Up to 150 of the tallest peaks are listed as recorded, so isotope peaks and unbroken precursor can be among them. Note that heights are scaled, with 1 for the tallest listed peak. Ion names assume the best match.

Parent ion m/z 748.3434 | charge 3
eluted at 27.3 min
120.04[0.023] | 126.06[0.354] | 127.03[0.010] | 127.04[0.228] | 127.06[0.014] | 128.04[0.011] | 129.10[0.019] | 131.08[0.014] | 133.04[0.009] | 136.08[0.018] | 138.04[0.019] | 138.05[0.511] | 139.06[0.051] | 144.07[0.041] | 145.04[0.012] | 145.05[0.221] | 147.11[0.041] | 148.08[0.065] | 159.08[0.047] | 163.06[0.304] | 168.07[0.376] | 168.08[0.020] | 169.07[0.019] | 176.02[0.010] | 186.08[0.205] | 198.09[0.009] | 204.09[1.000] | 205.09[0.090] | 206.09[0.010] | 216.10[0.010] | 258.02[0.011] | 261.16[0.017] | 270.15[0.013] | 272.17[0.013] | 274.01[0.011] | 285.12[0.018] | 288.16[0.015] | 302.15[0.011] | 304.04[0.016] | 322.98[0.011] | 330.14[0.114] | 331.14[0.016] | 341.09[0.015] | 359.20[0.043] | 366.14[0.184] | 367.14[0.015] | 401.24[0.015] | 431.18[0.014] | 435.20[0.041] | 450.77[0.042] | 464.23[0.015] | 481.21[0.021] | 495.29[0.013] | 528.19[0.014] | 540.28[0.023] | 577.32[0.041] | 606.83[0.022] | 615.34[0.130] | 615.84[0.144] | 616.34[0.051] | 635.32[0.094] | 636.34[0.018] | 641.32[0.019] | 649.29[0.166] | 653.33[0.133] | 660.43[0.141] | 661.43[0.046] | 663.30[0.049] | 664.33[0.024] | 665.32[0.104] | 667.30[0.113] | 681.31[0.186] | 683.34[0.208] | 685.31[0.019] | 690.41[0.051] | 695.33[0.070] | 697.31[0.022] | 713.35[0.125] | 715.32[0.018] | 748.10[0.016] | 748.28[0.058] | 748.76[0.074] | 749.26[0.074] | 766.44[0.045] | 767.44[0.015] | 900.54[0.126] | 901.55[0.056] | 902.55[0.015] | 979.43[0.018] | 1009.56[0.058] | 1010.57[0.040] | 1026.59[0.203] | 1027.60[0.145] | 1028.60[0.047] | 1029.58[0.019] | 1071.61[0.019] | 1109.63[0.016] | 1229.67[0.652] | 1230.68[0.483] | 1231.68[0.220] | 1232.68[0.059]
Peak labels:
mz,ion
129.10,y1-H2O
131.08,y2^2+
138.05,ox HexNAc fragment
139.06,ox HexNAc fragment 13C
144.07,ox HexNAc fragment
147.11,y1
159.08,b2
168.07,ox HexNAc-2H2O
169.07,ox HexNAc-2H2O 13C
186.08,ox HexNAc-H2O
204.09,ox HexNAc
205.09,ox HexNAc 13C
206.09,ox HexNAc 13C2
261.16,y2
302.15,a4
330.14,b4
331.14,b4 13C
366.14,ox HexHexNAc
367.14,ox HexHexNAc 13C
528.19,ox Hex2HexNAc
540.28,b6
615.34,Y1^2+
615.84,Y1^2+ 13C
616.34,Y1^2+ 13C2
636.34,b7-NH3
766.44,b8
767.44,b8 13C
1026.59,Y0
1027.60,Y0 13C
1028.60,Y0 13C2
1229.67,Y1
1230.68,Y1 13C
1231.68,Y1 13C2
1232.68,Y1 13C3
Match: ASGNPILLN[Glycan:HexNAc2Hex5]K (prob. 90%)
Modified residues: an N-glycan of composition HexNAc2Hex5 on N9
Formula: C91H155N15O49
Cleavages seen: 5 of 9
Observed mass: 2242.008 Da
Stretches of unproven order: A1-S2, G3-N4, P5-I6

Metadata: Organisms in this study: Naja mossambica and Naja nigricincta nigricincta. Sample conditions: material: venom; extract: unstained SDS-PAGE, in-gel trypsin digestion; method: DDA re-run with precursor exclusion list. The sample was digested using trypsin.